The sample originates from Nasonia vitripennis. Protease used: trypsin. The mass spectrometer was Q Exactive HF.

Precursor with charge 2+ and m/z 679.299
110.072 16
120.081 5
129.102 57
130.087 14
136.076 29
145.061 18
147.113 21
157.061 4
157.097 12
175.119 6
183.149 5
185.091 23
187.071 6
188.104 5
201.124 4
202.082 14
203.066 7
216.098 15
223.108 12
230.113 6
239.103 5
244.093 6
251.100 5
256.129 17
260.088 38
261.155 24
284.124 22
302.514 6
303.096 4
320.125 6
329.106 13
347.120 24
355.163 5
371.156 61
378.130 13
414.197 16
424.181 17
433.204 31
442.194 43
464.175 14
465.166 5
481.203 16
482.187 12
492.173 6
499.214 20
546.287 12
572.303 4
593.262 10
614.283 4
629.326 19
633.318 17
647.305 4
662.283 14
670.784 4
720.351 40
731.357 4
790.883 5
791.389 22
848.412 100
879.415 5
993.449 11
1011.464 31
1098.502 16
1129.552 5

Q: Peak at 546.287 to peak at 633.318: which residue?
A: They sit 87.031 apart, and that matches serine (S) (residue mass 87.032).

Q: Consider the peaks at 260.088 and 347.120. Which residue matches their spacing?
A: That is a gap of 87.032, so it matches serine (S) (residue mass 87.032).

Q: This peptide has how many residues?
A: Residues: 14.

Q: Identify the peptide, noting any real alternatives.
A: SGDSYGASSIGDNK 99%

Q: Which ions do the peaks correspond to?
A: 129.10: y1-H2O | 130.09: y1-NH3 | 136.08: immonium Y | 145.06: b2 | 147.11: y1 | 201.12: int. SI | 203.07: int. DS | 216.10: int. GAS | 223.11: int. SY-CO | 251.10: int. SY | 260.09: b3 | 261.16: y2 | 329.11: b4-H2O | 347.12: b4 | 433.20: y4 | 492.17: b5-H2O | 546.29: y5 | 633.32: y6 | 670.78: precursor-NH3++ | 720.35: y7 | 791.39: y8 | 848.41: y9 | 1098.50: y11

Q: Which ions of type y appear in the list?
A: y1, y2, y4, y5, y6, y7, y8, y9 and y11.

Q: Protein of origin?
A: YTH domain-containing protein (A0A7M7H6L2), residues 160 to 173 (shared; other genes: 1).

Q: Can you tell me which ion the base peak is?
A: Identity of m/z 848.412: y9 - the last 9 residues (GASSIGDNK), charge 1+.